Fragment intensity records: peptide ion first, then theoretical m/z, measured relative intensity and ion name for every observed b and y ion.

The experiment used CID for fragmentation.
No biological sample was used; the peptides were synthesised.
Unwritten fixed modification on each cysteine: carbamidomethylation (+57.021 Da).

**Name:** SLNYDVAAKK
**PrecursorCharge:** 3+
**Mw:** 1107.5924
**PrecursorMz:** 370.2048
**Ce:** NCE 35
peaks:
173.626   1 = y3 2+
201.123   8 = b2
258.679   4 = y5 2+
346.245   2 = y3
397.724   4 = y7 2+
417.282   2 = y4
454.745   100 = y8 2+
481.751   1 = b9 2+
511.287   3 = y9 2+
516.350   1 = y5
593.257   2 = b5

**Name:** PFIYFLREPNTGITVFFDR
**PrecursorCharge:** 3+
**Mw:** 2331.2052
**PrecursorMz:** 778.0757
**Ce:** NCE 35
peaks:
245.128   11 = b2
358.213   12 = b3
437.214   4 = y3
469.268   3 = b7 2+
521.276   6 = b4
528.280   1 = y9 2+
533.790   2 = b8 2+
582.316   2 = b9 2+
584.283   20 = y4
585.301   8 = y10 2+
639.338   7 = b10 2+
668.344   11 = b5
683.351   13 = y5
689.861   6 = b11 2+
698.349   3 = y12 2+
718.372   15 = b12 2+
784.399   21 = y6
825.438   11 = b14 2+
832.941   28 = y14 2+
874.972   2 = b15 2+
897.483   11 = y7
906.476   48 = y15 2+
937.529   9 = b7
948.506   2 = b16 2+
954.504   13 = y8
988.007   100 = y16 2+
1022.041   1 = b17 2+
1044.549   92 = y17 2+
1055.552   5 = y9
1066.572   14 = b8
1079.554   3 = b18 2+
1118.083   13 = y18 2+
1266.648   3 = y11
1277.668   4 = b10
1378.715   2 = b11

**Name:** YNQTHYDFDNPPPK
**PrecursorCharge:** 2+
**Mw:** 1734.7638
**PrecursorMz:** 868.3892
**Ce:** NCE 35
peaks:
278.114   4 = b2
341.218   29 = y3
406.172   4 = b3
438.271   61 = y4
507.220   6 = b4
535.222   10 = b8 2+
552.314   56 = y5
615.283   8 = y10 2+
644.279   25 = b5
649.757   7 = b10 2+
665.807   5 = y11 2+
667.341   8 = y6
698.284   7 = b11 2+
729.836   13 = y12 2+
746.810   4 = b12 2+
786.857   17 = y13 2+
795.336   3 = b13 2+
807.342   27 = b6
814.409   30 = y7
922.369   33 = b7
929.436   43 = y8
1069.437   8 = b8
1092.500   87 = y9
1184.464   100 = b9
1229.559   55 = y10
1298.507   91 = b10
1330.606   30 = y11
1395.560   16 = b11
1458.665   4 = y12

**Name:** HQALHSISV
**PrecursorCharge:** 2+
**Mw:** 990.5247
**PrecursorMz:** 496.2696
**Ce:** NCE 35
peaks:
205.118   17 = y2
266.125   8 = b2
294.156   12 = b5 2+
318.202   3 = y3
337.672   47 = b6 2+
394.214   64 = b7 2+
405.234   5 = y4
427.740   2 = y8 2+
437.730   100 = b8 2+
450.246   8 = b4
542.293   7 = y5
587.305   19 = b5
655.377   2 = y6
674.337   13 = b6
726.414   15 = y7
787.421   16 = b7
854.473   11 = y8
874.453   2 = b8

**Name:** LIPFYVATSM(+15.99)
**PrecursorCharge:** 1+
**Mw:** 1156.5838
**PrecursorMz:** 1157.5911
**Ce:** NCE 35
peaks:
425.170   7 = y4
524.238   8 = y5
634.360   4 = b5
687.302   7 = y6
733.428   29 = b6
804.465   23 = b7
905.513   17 = b8
931.423   100 = y8
992.545   39 = b9

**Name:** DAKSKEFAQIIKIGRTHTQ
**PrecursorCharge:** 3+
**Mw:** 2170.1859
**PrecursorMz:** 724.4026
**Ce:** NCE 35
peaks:
248.124   2 = y2
315.166   4 = b3
350.180   1 = y6 2+
385.183   2 = y3
402.198   5 = b4
406.722   2 = y7 2+
439.224   2 = b8 2+
470.770   5 = y8 2+
486.231   3 = y4
503.254   3 = b9 2+
527.312   6 = y9 2+
530.293   4 = b5
559.796   13 = b10 2+
583.854   3 = y10 2+
616.338   11 = b11 2+
642.332   12 = y5
647.883   4 = y11 2+
659.336   7 = b6
680.385   63 = b12 2+
683.402   8 = y12 2+
699.353   29 = y6
736.927   7 = b13 2+
756.936   16 = y13 2+
765.438   3 = b14 2+
806.404   7 = b7
812.437   48 = y7
821.457   33 = y14 2+
843.489   9 = b15 2+
877.441   7 = b8
885.505   29 = y15 2+
894.012   4 = b16 2+
929.021   91 = y16 2+
940.532   24 = y8
962.542   22 = b17 2+
993.068   5 = y17 2+
1005.500   11 = b9
1013.066   100 = b18 2+
1028.587   2 = y18 2+
1053.616   9 = y9
1118.584   9 = b10
1166.700   3 = y10
1231.668   6 = b11

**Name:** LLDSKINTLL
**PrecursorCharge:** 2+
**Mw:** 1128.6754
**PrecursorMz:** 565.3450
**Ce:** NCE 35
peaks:
227.175   28 = b2
245.186   8 = y2
342.202   10 = b3
346.234   3 = y3
429.234   8 = b4
443.256   30 = b8 2+
452.261   1 = y8 2+
460.277   5 = y4
499.798   85 = b9 2+
508.803   5 = y9 2+
557.329   44 = b5
573.361   2 = y5
670.413   11 = b6
701.456   6 = y6
784.456   11 = b7
788.488   12 = y7
885.504   61 = b8
903.515   100 = y8
998.588   21 = b9
1016.599   4 = y9

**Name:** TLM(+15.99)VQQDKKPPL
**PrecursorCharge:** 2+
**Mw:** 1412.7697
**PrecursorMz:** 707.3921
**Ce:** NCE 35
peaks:
229.155   13 = y2
326.207   82 = y3
362.174   5 = b3
454.302   11 = y4
461.243   3 = b4
526.809   3 = y9 2+
544.792   2 = b9 2+
582.397   18 = y5
589.301   3 = b5
593.318   15 = b10 2+
600.326   18 = y10 2+
641.845   44 = b11 2+
656.868   3 = y11 2+
697.424   8 = y6
717.360   2 = b6
825.483   5 = y7
832.387   15 = b7
953.541   5 = y8
960.482   7 = b8
1052.610   7 = y9
1088.577   100 = b9
1185.630   3 = b10

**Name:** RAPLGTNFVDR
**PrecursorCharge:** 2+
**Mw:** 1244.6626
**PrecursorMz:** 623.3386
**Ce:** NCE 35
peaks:
175.119   4 = y1
228.146   4 = b2
290.146   2 = y2
389.214   1 = y3
429.235   5 = b8 2+
438.282   6 = b4
495.304   4 = b5
509.769   9 = y9 2+
536.283   4 = y4
545.288   3 = y10 2+
596.352   3 = b6
650.326   3 = y5
710.394   13 = b7
751.373   2 = y6
808.395   10 = y7
857.463   14 = b8
921.479   3 = y8
956.531   15 = b9
1018.532   37 = y9
1071.558   100 = b10
1089.569   28 = y10

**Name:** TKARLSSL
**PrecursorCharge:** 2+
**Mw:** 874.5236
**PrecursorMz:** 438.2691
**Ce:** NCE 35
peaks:
132.102   3 = y1
219.134   7 = y2
229.148   5 = b4 2+
230.150   16 = b2
288.179   1 = y5 2+
301.187   2 = b3
306.166   2 = y3
323.698   1 = y6 2+
329.206   3 = b6 2+
372.722   22 = b7 2+
387.745   19 = y7 2+
419.250   5 = y4
457.288   5 = b4
570.372   4 = b5
575.351   8 = y5
646.388   100 = y6
657.404   8 = b6
744.436   5 = b7

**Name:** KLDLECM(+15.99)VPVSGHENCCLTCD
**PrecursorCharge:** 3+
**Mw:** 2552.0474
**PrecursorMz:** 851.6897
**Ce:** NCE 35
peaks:
294.075   12 = y2
357.213   2 = b3
395.123   13 = y3
503.241   3 = b8 2+
508.207   2 = y4
599.340   3 = b5
601.301   2 = b10 2+
633.221   1 = y10 2+
644.817   4 = b11 2+
668.238   7 = y5
673.328   3 = b12 2+
676.737   19 = y11 2+
726.271   1 = y12 2+
741.858   5 = b13 2+
759.371   5 = b6
774.797   18 = y13 2+
806.379   2 = b14 2+
824.332   11 = y14 2+
828.268   5 = y6
863.400   4 = b15 2+
897.849   20 = y15 2+
906.406   3 = b7
943.416   14 = b16 2+
977.865   8 = y16 2+
1005.474   13 = b8
1023.431   20 = b17 2+
1071.354   5 = y8
1079.973   100 = b18 2+
1098.928   3 = y18 2+
1130.497   92 = b19 2+
1156.441   7 = y19 2+
1201.596   14 = b10
1210.512   2 = b20 2+
1212.984   10 = y20 2+
1352.466   3 = y11
1548.588   2 = y13

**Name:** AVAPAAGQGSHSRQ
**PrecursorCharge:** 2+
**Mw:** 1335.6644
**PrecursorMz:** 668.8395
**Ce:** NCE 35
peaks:
390.210   4 = y3
410.240   1 = b5
464.223   3 = y9 2+
481.277   3 = b6
499.742   1 = y10 2+
527.268   2 = y4
548.268   100 = y11 2+
583.787   44 = y12 2+
595.805   12 = b13 2+
614.300   2 = y5
633.321   1 = y13 2+
799.381   2 = y7
856.402   11 = y8
927.439   5 = y9
947.469   3 = b11
998.476   2 = y10
1095.529   9 = y11
1166.566   1 = y12